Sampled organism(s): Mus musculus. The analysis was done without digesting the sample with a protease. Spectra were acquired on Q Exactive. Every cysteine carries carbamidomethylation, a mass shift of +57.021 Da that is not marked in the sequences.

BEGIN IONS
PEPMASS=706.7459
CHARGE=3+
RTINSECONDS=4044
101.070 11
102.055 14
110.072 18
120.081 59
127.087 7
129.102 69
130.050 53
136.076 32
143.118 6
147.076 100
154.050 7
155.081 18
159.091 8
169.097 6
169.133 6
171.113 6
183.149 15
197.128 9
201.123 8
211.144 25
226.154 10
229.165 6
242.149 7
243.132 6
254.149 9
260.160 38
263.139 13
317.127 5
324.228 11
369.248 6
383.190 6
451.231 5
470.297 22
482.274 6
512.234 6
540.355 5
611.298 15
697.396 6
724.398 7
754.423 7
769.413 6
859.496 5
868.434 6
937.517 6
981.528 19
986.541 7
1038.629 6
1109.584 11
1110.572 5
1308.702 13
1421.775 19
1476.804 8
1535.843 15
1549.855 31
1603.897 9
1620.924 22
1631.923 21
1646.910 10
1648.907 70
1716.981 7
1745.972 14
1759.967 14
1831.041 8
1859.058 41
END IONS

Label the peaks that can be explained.
y1 = 147.076, b16 = 1648.907, y1-NH3 = 130.050, b18 = 1859.058, y2 = 260.160, b15 = 1549.855, int. PL = 211.144, a16 = 1620.924, y4 = 470.297, b16-NH3 = 1631.923, b9 = 981.528, b13 = 1421.775, b2 = 155.081, int. PL-CO = 183.149, b6 = 611.298, b17 = 1745.972, immonium E = 102.055, b12 = 1308.702, immonium Q = 101.070, int. PLI = 324.228, b10 = 1109.584, a3 = 226.154, b3 = 254.149, int. PV = 197.128, a2 = 127.087, y2-H2O = 242.149, b5 = 512.234, int. IG-CO = 143.118, b8 = 868.434, int. PV-CO = 169.133, y2-NH3 = 243.132, int. IG = 171.113, b4 = 383.190

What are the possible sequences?
GPVEEVKELQKAIGAVPLIQ - almost certain

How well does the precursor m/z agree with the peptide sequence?
Taking 706.7438 as the calculated m/z, the error equals +3.0 ppm.

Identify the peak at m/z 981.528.
The ion at m/z 981.528 is b9, corresponding to the first 9 residues (GPVEEVKEL), charge 1+.